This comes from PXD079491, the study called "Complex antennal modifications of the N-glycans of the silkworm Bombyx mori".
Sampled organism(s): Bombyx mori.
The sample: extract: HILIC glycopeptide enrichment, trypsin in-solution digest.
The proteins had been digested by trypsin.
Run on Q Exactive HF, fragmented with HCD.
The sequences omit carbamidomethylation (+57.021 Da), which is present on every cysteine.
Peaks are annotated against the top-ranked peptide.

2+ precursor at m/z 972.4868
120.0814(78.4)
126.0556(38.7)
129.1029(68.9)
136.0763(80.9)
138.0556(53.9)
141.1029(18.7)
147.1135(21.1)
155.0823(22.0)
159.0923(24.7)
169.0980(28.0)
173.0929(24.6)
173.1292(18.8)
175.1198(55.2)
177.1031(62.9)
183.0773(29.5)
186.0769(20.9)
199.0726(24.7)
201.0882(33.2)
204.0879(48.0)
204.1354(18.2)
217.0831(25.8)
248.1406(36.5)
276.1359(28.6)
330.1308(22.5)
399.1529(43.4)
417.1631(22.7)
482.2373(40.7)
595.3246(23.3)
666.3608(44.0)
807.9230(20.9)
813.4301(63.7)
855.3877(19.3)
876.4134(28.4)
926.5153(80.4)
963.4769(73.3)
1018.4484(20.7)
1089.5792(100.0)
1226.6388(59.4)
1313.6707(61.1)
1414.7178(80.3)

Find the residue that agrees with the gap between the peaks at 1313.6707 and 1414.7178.
The interval measures 101.0471 and matches threonine (T), residue mass 101.0477.

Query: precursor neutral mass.
The value is 1942.959 Da, the product of (m/z − 1.00728) and 2.

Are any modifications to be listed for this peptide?
The answer is no.

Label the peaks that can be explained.
ion	m/z
F immonium	120.0814
Y immonium	136.0763
a2	173.0929
y1	175.1198
b2-H2O	183.0773
int(ES-H2O)	199.0726
b2	201.0882
int(ES)	217.0831
b3	330.1308
b4-H2O	399.1529
b4	417.1631
y4	482.2373
y5	595.3246
y6	666.3608
y14++	807.9230
y7	813.4301
b8	855.3877
y8	926.5153
precursor-H2O++	963.4769
b9	1018.4484
y9	1089.5792
y10	1226.6388
y11	1313.6707
y12	1414.7178

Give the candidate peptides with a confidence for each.
EAESITSHYLFALGSYR
Match probability: 99%

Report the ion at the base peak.
m/z 1089.5792 is assigned as y9, that is, the last 9 residues (YLFALGSYR), charge 1+.

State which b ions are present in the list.
b2, b3, b4, b8 and b9.

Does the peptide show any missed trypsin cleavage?
No missed cleavages.

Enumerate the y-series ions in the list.
y1, y4, y5, y6, y7, y8, y9, y10, y11, y12 and y14.